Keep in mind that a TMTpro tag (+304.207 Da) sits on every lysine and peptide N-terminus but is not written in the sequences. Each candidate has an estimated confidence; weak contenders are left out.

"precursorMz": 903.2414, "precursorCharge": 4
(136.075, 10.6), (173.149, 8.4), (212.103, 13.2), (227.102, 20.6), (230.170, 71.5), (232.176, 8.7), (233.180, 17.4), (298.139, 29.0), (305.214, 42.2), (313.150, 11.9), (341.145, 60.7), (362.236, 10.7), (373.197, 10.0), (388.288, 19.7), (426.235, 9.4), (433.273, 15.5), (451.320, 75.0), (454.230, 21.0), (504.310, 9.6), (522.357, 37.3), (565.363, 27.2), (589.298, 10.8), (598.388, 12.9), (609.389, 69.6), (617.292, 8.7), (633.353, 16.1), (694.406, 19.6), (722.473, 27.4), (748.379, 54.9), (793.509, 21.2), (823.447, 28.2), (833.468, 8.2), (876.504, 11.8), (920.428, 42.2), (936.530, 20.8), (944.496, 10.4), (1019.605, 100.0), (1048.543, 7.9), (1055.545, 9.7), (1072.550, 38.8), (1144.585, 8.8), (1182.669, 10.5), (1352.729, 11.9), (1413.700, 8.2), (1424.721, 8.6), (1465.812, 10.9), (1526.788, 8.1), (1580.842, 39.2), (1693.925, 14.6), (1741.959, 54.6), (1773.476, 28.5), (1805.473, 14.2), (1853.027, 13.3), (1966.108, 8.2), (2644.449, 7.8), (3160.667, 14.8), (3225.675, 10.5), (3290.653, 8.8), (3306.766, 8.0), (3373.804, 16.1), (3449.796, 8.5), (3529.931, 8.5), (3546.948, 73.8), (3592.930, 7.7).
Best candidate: GAAEDGDKLDIGNTEM[Oxidation]KLEENK (prob. 0.99)
Mods: oxidation on M16
Formula: C129[13C]28H261N31[15N]8O53S
Calculated mass: 3608.9350 Da
Precursor mass error: +0.4 ppm
Cleavages seen: 15 of 21
Organism: Mus musculus
Order not shown by the fragments: G6-D7, G12-K17
Annotated peaks: intact tag (305.214), b1 (362.236), b2 (433.273), y1 (451.320), b3 (504.310), y2 (565.363), b4 (633.353), y3 (694.406), b5 (748.379), y4 (823.447), b7 (920.428), y5 (936.530), b8 (1352.729), b9 (1465.812), b10 (1580.842), b11 (1693.925), precursor^2 (1805.473), y11-64 (1853.027), y12-64 (1966.108), y20-17 (3160.667)

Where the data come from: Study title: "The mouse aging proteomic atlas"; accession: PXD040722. Sample organism: Mus musculus. Conditions of this sample: strain: C57BL/6J; genotype: wild type; mixed in run: ages 6, 15, 24 and 30 months. Digestion protease: trypsin. Source instrument: Orbitrap Fusion Lumos.